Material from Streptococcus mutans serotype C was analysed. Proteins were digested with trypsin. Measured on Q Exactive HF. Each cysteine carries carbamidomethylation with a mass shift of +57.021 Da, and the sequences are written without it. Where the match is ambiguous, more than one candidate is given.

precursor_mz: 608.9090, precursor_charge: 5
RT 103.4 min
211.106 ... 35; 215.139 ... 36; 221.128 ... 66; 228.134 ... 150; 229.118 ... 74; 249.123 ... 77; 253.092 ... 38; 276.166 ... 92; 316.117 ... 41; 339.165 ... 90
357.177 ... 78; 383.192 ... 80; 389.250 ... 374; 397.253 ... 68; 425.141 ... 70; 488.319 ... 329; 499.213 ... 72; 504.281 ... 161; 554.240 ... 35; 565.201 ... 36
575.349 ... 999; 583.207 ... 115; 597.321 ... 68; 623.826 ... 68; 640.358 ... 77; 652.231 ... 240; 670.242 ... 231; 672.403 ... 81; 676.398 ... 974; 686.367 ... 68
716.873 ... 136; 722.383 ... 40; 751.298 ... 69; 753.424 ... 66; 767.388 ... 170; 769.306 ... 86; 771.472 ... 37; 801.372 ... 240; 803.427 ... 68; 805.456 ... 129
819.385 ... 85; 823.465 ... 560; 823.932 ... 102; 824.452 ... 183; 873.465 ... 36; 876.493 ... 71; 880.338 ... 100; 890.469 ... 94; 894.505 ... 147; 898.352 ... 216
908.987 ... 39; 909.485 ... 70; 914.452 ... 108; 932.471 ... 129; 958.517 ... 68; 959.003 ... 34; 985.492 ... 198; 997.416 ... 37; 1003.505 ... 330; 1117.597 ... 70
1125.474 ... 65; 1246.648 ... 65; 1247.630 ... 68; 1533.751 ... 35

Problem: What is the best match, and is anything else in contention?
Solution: HDGDTGSVEVQVAVLTWEINHLNEHIK, 0.99

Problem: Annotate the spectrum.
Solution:
- 253.092: b2
- 339.165: EVQ-H2O internal
- 357.177: EVQ internal
- 397.253: y3
- 425.141: b4
- 499.213: b10²⁺
- 554.240: b11-H2O²⁺
- 565.201: b6-H2O
- 583.207: b6
- 623.826: y10²⁺
- 652.231: b7-H2O
- 670.242: b7
- 716.873: y11²⁺
- 751.298: b8-H2O
- 753.424: y6
- 767.388: y12²⁺
- 769.306: b8
- 823.932: y13²⁺
- 873.465: y14²⁺
- 880.338: b9-H2O
- 890.469: y7
- 898.352: b9
- 908.987: y15²⁺
- 909.485: y15²⁺ M+1
- 958.517: y16²⁺
- 997.416: b10
- 1117.597: y9
- 1125.474: b11
- 1246.648: y10
- 1533.751: y12
Likely interfering peptide: EADIKFDLAFTSVLTR, charge 3, m/z 609.33; its peaks: y2 276.166, y3 389.250, y4 488.319, y5 575.349, y6 676.398, b7 819.385, y7 823.465, b8 932.471, b9 1003.505